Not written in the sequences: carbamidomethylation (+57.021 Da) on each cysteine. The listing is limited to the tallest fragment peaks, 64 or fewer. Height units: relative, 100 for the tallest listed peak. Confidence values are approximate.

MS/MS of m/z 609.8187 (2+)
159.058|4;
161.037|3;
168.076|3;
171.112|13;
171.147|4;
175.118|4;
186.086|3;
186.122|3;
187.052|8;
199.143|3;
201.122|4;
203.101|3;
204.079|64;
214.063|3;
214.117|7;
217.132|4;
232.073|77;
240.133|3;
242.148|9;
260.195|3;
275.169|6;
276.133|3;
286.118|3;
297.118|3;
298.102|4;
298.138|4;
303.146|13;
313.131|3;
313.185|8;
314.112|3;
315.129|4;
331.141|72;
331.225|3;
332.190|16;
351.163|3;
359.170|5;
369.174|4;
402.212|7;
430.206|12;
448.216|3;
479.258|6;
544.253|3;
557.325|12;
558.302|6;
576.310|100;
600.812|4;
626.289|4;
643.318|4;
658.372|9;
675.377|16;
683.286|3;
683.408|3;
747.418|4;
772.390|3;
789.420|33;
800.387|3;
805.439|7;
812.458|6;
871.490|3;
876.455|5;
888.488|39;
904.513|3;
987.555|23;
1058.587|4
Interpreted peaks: 171.112 is internal-AV, 171.147 is internal-VV-CO, 186.086 is internal-GGA, 186.122 is internal-VN-CO, 199.143 is internal-VV, 201.122 is y(2)-NH3, 204.079 is a(2), 214.063 is b(2)-H2O, 214.117 is internal-VN, 232.073 is b(2), 275.169 is y(3), 303.146 is a(3), 313.131 is b(3)-H2O, 313.185 is internal-VVN, 331.141 is b(3), 332.190 is y(4), 359.170 is internal-PFGG, 402.212 is a(4), 430.206 is b(4), 479.258 is y(5), 544.253 is b(5), 576.310 is y(6), 600.812 is parent-H2O++, 626.289 is b(6)-NH3, 643.318 is b(6), 675.377 is y(7), 772.390 is y(8)-NH3, 789.420 is y(8), 888.488 is y(9), 987.555 is y(10), 1058.587 is y(11)
Match: CAVVNVPFGGAK (near certain, 99%)
Molecular formula: C54H87N15O15S | Mass error: +0.1 ppm | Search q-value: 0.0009

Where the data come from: The peptides result from digestion with trypsin. Which instrument? Q Exactive.